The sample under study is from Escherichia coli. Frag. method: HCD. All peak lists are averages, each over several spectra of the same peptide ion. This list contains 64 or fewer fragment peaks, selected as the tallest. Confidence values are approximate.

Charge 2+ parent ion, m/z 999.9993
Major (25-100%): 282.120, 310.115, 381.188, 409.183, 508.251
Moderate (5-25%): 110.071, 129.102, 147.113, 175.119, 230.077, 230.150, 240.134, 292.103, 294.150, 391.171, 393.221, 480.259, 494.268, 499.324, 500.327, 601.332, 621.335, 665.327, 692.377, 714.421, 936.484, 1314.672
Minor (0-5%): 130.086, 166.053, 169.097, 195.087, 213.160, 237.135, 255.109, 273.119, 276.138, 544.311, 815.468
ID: N[+0.9840]GHVVIAGDGQATLGNTVM[+15.9949]K, probability 99%
Elemental formula: C83H139N25O30S | Intensity explained: 87% | Order taken from the database: N1-H3, G8-L14, G15-N16
Ions assigned: 147.113 y1, 294.150 y2, 393.221 y3, 494.268 y4, 665.327 y6, 310.115 b3, 409.183 b4, 508.251 b5, 621.335 b6, 692.377 b7, 129.102 y1-H2O, 130.086 y1-NH3, 230.150 y2-CH4SO, 276.138 y2-H2O, 544.311 y5-CH4SO, 601.332 y6-CH4SO, 714.421 y7-CH4SO, 815.468 y8-CH4SO, 1314.672 y14-CH4SO, 292.103 b3-H2O, 391.171 b4-H2O, 282.120 a3, 381.188 a4, 480.259 a5, 195.087 int. GH, 213.160 int. VI, 230.077 int. GDG, 237.135 int. HV, 255.109 int. GNT-H2O, 273.119 int. GNT, 110.071 imm. H